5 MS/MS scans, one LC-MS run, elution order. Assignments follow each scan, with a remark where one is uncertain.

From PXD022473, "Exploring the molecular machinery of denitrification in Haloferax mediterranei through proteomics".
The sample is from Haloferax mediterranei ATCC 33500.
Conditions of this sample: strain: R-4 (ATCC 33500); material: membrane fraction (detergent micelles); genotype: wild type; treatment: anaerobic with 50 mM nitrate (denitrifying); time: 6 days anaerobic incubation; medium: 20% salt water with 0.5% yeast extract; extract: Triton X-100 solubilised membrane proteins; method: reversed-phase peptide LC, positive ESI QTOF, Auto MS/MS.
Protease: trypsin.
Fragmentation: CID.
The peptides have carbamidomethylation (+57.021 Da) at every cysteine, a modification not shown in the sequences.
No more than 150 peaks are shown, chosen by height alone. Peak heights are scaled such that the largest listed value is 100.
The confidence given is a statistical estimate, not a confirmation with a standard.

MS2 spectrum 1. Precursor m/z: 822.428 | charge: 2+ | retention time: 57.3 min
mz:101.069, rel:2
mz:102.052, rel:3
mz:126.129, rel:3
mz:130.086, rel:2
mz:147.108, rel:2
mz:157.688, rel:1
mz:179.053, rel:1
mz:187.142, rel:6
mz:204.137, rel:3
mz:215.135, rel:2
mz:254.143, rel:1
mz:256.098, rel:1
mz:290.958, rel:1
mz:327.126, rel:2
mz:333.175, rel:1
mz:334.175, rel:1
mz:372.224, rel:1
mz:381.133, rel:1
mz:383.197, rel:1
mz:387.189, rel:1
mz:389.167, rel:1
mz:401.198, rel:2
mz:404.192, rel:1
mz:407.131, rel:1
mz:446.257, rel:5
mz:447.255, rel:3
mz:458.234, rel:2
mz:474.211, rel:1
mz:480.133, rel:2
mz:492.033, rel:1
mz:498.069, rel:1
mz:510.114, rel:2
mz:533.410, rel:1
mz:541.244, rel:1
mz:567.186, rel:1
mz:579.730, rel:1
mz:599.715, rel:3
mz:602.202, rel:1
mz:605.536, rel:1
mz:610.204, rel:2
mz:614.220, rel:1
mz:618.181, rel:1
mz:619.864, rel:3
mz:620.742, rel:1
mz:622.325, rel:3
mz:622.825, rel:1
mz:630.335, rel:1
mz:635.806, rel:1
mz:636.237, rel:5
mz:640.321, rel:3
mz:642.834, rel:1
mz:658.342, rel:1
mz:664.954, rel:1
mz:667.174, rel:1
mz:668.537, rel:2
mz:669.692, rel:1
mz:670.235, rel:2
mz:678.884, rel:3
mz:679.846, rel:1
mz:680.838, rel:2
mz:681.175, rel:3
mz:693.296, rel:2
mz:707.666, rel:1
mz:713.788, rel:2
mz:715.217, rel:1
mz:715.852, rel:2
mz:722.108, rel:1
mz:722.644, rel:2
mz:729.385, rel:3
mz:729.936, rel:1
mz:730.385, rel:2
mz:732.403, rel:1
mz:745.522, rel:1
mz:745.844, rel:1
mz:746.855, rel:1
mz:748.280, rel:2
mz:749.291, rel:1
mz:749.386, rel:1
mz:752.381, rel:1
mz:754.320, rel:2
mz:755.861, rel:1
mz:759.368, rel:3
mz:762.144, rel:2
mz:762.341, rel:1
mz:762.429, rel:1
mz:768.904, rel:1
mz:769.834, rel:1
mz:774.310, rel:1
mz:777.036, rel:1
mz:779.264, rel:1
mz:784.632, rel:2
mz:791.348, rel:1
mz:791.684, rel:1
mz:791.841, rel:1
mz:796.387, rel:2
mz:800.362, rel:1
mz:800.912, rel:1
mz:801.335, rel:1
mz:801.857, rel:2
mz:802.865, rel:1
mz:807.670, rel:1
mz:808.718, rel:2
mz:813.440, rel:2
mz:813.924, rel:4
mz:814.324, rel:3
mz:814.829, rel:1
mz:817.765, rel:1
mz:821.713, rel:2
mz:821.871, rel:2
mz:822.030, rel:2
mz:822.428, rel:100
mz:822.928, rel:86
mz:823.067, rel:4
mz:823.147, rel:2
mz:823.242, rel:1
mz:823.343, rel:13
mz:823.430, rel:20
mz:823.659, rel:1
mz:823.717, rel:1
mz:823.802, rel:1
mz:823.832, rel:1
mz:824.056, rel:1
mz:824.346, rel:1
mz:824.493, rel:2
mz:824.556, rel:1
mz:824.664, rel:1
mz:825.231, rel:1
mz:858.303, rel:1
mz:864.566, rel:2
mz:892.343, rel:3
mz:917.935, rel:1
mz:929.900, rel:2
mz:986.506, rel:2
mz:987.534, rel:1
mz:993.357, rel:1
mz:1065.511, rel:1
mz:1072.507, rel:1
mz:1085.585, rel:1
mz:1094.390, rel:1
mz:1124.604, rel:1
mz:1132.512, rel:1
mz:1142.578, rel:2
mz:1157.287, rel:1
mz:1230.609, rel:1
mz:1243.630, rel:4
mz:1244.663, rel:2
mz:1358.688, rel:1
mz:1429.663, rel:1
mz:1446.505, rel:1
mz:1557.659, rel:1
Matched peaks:
y2+ +GK: 204.137
y3+ +E: 333.175
y4+ +L: 446.257
y7+ +PAD: 729.385
y9+ +EK: 986.506
y10+ +V: 1085.585
y11+ +G: 1142.578
y12+ +T: 1243.630
y12++: 622.325
y13+ +D: 1358.688
y13++: 679.846
b2+ +TL: 215.135
b4+ +AD: 401.198
b7+ +TGV: 658.342
b9++ +EK: 458.234
y1-NH3+: 130.086
y11-H2O+: 1124.604
b4-H2O+: 383.197
b7-H2O+: 640.321
a2+: 187.142
p-NH3++: 813.924
y12++ M+1: 622.825
y7+ M+1: 730.385
Candidates:
1) TLADTGVEKPADLEGK [0.99]
Modifications: none
Explained intensity: 12%
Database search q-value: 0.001
Species: Haloferax mediterranei
Order not shown by the fragments: T1-L2, E8-K9, P10-D12, G15-K16

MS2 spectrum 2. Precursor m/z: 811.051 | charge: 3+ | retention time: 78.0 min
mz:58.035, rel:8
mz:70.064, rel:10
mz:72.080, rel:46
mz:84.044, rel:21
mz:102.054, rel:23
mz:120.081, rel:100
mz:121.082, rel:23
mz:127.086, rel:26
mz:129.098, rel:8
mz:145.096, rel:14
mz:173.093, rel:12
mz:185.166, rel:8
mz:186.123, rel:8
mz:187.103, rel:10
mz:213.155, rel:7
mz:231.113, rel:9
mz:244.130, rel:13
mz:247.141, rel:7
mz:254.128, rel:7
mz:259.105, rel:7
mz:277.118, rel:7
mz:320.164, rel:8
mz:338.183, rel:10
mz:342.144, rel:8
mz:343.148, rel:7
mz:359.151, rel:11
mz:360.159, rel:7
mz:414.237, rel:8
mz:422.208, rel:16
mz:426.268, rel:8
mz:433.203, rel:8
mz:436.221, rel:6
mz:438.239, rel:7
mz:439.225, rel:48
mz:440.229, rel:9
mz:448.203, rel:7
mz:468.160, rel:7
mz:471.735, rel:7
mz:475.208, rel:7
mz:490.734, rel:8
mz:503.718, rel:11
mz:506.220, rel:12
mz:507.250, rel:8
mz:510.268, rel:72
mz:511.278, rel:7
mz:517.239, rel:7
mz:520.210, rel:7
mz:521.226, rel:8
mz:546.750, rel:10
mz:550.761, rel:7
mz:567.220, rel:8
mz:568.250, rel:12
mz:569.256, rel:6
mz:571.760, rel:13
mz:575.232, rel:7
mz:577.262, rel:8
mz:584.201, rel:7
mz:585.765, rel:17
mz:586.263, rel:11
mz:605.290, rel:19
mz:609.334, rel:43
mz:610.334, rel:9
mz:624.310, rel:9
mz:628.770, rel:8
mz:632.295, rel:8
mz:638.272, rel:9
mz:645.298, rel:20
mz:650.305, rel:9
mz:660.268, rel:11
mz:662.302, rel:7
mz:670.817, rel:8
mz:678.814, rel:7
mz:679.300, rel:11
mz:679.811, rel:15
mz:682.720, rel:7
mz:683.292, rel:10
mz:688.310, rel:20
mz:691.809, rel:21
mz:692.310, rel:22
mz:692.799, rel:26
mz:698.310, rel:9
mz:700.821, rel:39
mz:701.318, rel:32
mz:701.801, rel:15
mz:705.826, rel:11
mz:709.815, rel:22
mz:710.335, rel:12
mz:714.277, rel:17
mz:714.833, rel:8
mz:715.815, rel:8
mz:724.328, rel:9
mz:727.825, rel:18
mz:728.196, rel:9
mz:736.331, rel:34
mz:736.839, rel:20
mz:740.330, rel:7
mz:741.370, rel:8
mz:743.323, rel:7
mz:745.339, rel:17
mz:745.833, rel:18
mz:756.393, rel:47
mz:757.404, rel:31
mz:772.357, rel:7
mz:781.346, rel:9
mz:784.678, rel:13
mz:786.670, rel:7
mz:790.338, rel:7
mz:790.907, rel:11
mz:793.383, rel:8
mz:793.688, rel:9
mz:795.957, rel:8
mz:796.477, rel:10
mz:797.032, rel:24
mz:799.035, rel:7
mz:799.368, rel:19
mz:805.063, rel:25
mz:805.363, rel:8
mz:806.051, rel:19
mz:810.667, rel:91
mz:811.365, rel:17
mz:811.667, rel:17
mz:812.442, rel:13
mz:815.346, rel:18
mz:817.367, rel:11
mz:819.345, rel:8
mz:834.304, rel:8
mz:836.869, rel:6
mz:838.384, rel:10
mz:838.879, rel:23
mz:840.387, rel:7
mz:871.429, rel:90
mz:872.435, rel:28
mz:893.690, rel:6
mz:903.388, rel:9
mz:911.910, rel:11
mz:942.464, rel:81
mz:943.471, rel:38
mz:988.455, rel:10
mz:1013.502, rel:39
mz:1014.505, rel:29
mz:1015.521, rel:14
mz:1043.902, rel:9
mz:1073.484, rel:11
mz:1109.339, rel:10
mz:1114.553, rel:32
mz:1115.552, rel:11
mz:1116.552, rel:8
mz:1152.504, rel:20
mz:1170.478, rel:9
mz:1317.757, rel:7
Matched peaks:
y2+ +YR: 338.183
y3+ +T: 439.225
y4+ +A: 510.268
y5+ +V: 609.334
y6+ +F: 756.393
y7+ +D: 871.429
y7++: 436.221
y8+ +A: 942.464
y8++: 471.735
y9+ +A: 1013.502
y9++: 507.250
y10+ +T: 1114.553
y18++: 1073.484
b6+: 741.370
b10++: 585.765
b12++ +FT: 709.815
b13++ +A: 745.339
b15++ +AD: 838.384
b16++ +F: 911.910
y3-NH3+: 422.208
y15-H2O++: 836.869
b6-NH3+: 724.328
b8-NH3++: 448.203
b10-H2O+: 1152.504
b12-H2O++: 700.821
b13-H2O++: 736.331
b14-NH3++: 772.357
b16-NH3++: 903.388
b18-NH3++: 988.455
a1+: 102.054
p-NH3+++: 805.363
internal-TA-CO: 145.096
internal-TA: 173.093
internal-TAA: 244.130
internal-EF-H2O: 259.105
internal-EF: 277.118
imm(V): 72.080
imm(E-H2O): 84.044
imm(F): 120.081
imm(F) M+1: 121.082
y3+ M+1: 440.229
b10++ M+1: 586.263
y5+ M+1: 610.334
b12-H2O++ M+1: 701.318
b13-H2O++ M+1: 736.839
y6+ M+1: 757.404
y7+ M+1: 872.435
y8+ M+1: 943.471
y9+ M+1: 1014.505
y10+ M+1: 1115.552
y10+ M+2: 1116.552
Candidates:
1) EGVK(carb)FHNGEEFTAADFVATYR [0.60]
2) (carb)-EGVKFHNGEEFTAADFVATYR [0.15]
The doubt is over which residue is modified.

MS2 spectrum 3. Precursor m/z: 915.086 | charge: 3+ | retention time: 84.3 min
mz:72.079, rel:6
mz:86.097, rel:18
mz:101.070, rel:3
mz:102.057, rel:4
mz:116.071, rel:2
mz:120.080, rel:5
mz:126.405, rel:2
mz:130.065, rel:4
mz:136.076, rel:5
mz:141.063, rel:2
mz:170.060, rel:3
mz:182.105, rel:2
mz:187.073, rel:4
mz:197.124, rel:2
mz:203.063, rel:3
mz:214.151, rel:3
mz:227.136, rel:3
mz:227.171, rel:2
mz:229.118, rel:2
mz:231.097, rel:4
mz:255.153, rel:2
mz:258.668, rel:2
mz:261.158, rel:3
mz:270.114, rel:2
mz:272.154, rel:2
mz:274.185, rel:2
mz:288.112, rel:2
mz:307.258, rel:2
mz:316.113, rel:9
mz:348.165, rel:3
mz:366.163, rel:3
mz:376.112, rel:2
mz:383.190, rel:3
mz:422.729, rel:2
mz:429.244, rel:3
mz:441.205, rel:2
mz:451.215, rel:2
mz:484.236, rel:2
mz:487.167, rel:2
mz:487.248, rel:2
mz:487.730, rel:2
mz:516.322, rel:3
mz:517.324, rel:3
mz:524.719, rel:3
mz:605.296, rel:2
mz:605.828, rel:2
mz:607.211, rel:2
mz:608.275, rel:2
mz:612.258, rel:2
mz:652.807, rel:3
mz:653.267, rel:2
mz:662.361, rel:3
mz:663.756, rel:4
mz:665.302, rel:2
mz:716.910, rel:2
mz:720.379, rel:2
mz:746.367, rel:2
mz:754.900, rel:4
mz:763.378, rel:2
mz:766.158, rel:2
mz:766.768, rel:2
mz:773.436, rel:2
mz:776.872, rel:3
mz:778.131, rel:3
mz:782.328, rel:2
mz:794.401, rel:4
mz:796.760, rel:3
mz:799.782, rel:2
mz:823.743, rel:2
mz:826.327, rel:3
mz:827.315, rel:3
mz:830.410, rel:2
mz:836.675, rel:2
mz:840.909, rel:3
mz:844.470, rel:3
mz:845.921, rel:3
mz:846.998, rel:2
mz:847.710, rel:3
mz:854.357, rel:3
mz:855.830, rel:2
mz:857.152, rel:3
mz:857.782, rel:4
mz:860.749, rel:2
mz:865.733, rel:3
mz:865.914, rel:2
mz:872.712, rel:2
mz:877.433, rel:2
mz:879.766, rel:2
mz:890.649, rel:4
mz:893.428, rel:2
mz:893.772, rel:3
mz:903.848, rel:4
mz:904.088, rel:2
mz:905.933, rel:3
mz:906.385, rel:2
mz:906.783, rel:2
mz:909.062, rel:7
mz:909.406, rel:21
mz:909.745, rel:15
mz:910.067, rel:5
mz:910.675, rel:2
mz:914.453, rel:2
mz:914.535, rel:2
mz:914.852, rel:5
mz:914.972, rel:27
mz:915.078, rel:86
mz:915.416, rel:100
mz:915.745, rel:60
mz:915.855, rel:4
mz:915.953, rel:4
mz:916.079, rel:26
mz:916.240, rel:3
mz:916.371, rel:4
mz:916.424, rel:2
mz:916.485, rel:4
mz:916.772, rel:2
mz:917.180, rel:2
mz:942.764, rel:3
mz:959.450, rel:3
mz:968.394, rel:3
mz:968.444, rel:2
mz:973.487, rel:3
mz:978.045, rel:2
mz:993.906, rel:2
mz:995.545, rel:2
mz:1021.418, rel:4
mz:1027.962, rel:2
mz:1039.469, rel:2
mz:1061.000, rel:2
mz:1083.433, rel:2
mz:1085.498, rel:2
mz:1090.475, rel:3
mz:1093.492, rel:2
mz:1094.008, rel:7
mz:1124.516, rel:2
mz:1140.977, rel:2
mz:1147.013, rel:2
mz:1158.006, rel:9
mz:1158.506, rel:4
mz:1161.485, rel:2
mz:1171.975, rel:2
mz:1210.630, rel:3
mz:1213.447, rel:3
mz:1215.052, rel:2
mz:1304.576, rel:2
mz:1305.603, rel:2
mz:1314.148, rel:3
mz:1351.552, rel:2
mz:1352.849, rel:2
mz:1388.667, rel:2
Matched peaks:
y2+ +VR: 274.185
y4+ +KN: 516.322
y4++: 258.668
y7+ +VND: 844.470
y7++: 422.729
y8+ +E: 973.487
y8++: 487.248
y11++ +SDE: 652.807
y16++: 959.450
y17++ +D(na): 1027.962
y18++ +M: 1093.492
y19++ +E: 1158.006
b2+ +EG: 187.073
b3+ +E: 316.113
b10+: 1213.447
y9-NH3+: 1085.498
p-H2O+++: 909.062
p-NH3+++: 909.406
p+++: 915.078
imm(V): 72.079
imm(L/I): 86.097
imm(Q): 101.070
p-NH3+++ M+1: 909.745
p+++ M+1: 915.416
p+++ M+2: 915.745
p+++ M+3: 916.079
y19++ M+1: 1158.506
Candidates:
1) EGEIEMDMQQILSDEEVNDKNVR plus a sodium ion in place of a proton (+21.982 Da), site not determined [0.40]

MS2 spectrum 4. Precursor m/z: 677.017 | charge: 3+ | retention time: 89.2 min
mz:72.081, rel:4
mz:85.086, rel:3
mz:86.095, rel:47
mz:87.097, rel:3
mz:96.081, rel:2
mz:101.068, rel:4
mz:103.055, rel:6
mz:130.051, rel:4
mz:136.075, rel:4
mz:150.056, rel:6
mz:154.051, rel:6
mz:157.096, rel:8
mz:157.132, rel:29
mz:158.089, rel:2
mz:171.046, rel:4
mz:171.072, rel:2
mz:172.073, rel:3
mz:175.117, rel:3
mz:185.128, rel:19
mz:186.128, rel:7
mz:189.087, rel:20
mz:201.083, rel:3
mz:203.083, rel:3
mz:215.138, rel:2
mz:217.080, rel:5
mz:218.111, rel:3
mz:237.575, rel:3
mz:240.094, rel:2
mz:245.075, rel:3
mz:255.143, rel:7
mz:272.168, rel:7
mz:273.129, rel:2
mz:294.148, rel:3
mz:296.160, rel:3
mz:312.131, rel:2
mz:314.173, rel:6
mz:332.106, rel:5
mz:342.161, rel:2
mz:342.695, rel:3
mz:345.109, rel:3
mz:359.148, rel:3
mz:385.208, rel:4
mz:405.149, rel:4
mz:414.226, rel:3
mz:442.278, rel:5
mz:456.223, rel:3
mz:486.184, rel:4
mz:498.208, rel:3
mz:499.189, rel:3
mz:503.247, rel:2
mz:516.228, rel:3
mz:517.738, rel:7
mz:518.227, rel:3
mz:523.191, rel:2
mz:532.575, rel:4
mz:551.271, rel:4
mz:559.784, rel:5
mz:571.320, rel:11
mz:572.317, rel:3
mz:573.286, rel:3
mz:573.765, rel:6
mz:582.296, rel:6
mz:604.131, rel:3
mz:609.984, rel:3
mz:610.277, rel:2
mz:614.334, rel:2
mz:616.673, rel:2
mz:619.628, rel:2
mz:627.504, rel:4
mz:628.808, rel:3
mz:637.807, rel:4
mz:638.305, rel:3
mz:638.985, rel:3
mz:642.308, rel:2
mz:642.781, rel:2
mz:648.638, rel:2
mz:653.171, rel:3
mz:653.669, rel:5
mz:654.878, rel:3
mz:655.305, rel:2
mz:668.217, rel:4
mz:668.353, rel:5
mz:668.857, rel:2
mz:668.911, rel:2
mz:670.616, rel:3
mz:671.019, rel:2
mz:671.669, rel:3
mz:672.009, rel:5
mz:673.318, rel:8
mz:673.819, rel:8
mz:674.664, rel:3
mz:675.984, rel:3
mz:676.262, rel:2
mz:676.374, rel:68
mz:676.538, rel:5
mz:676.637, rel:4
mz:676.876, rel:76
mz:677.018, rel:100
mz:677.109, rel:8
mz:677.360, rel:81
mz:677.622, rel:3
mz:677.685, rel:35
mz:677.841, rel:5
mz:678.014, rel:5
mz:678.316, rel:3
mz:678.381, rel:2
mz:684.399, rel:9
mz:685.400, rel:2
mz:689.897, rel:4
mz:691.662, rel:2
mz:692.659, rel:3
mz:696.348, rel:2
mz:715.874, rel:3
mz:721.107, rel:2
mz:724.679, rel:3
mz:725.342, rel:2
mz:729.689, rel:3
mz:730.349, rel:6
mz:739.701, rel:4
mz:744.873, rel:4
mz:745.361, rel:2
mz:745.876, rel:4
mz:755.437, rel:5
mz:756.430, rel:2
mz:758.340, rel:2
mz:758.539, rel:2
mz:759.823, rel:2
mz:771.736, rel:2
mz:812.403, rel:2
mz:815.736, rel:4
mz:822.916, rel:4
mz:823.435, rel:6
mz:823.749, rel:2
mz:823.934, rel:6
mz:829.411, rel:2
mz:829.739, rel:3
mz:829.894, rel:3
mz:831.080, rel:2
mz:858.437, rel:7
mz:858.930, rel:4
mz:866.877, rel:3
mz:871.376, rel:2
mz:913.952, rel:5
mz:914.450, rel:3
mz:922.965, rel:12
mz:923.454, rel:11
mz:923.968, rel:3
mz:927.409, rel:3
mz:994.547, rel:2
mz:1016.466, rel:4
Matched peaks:
y1+ +R: 175.117
y2+ +P: 272.168
y4+ +AV: 442.278
y5+ +E: 571.320
y6+ +I: 684.399
y7+ +A: 755.437
y10++ +E(ca)IQ: 582.296
y12++ +VE: 696.348
y13++ +P: 744.873
y15++ +GV: 822.916
y16++ +A: 858.437
y17++ +E: 922.965
b2+ +AL: 185.128
b3+ +E: 314.173
b4+ +A: 385.208
y2-NH3+: 255.143
y10-H2O++: 573.286
y11-H2O++: 637.807
y17-H2O++: 913.952
b3-H2O+: 296.160
a2+: 157.132
p-H2O+++: 671.019
p+++: 677.018
internal-GV: 157.096
imm(V): 72.081
imm(L/I): 86.095
y11-H2O++ M+1: 638.305
y6+ M+1: 685.400
y17-H2O++ M+1: 914.450
Candidates:
1) ALEAGVPVEEIQAIEAVPR + a calcium ion in place of two protons (+37.947 Da) (site open) [0.90]
Species: Haloferax mediterranei

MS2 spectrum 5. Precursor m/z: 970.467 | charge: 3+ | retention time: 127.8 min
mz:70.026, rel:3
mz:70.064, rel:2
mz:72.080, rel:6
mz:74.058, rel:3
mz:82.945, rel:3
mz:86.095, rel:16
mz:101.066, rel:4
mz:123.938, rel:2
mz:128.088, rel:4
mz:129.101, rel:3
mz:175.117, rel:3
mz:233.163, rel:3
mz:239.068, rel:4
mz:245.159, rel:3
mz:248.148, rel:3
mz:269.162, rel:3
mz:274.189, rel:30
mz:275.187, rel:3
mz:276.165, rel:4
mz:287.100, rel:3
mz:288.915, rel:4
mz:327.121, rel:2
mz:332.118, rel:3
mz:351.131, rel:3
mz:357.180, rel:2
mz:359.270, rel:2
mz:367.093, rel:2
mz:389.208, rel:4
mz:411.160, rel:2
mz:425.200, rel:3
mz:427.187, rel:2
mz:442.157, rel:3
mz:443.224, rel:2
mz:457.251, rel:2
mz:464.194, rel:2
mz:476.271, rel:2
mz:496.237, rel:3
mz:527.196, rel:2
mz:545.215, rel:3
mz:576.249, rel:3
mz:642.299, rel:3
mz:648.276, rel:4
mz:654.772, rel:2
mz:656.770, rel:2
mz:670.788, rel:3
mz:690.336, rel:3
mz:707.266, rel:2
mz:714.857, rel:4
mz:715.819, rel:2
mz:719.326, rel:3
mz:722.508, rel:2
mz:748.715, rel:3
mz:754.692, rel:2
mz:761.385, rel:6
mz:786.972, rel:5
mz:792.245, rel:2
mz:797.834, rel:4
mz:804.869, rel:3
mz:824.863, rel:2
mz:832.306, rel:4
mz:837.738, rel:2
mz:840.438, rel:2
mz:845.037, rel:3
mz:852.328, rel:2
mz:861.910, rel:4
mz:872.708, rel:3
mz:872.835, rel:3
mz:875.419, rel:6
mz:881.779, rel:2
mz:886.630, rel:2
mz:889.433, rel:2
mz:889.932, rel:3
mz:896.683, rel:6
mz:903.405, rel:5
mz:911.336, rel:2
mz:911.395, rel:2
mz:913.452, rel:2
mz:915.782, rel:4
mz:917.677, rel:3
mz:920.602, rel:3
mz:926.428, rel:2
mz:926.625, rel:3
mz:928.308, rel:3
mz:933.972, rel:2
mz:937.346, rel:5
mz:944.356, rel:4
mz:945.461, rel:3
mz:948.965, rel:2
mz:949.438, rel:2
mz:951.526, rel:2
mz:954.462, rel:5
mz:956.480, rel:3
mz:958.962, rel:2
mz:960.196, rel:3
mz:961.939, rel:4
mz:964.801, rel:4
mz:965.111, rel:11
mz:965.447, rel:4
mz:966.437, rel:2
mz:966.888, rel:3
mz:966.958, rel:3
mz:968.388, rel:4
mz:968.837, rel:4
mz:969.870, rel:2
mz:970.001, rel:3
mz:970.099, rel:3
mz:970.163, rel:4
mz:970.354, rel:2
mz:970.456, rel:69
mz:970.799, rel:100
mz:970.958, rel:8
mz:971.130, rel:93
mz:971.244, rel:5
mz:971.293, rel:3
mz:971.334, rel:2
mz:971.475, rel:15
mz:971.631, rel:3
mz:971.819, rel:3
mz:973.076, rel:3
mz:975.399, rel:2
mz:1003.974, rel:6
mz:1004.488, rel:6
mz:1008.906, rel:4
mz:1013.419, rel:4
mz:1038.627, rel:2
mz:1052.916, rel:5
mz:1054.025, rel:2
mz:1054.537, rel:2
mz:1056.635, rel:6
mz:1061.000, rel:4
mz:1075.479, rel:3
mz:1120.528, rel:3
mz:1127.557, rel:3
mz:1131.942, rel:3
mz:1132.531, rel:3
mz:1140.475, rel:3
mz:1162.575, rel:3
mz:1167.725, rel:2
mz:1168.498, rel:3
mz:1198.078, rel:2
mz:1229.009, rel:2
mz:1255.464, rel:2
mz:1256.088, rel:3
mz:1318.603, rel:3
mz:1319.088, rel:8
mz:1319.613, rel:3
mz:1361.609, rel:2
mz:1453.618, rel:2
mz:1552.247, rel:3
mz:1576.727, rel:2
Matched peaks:
y1+ +R: 175.117
y2+ +V: 274.189
y3+ +D: 389.208
y6+ +ATE: 690.336
y7+ +A: 761.385
y11++: 642.299
y18++: 954.462
y19++ +V: 1003.974
y22++ +AFV: 1162.575
y23++ +A: 1198.078
b3+ +NGD: 287.100
b9+: 903.405
y18-H2O++: 945.461
a9+: 875.419
p-NH3+++: 964.801
p+++: 970.456
imm(P): 70.064
imm(V): 72.080
imm(L/I): 86.095
p+++ M+1: 970.799
p+++ M+2: 971.130
Candidates:
1) NGDIDAAFVVGGWPVGAIEELAATEDVR plus a potassium ion in place of a proton (+37.956 Da), site not determined [0.40]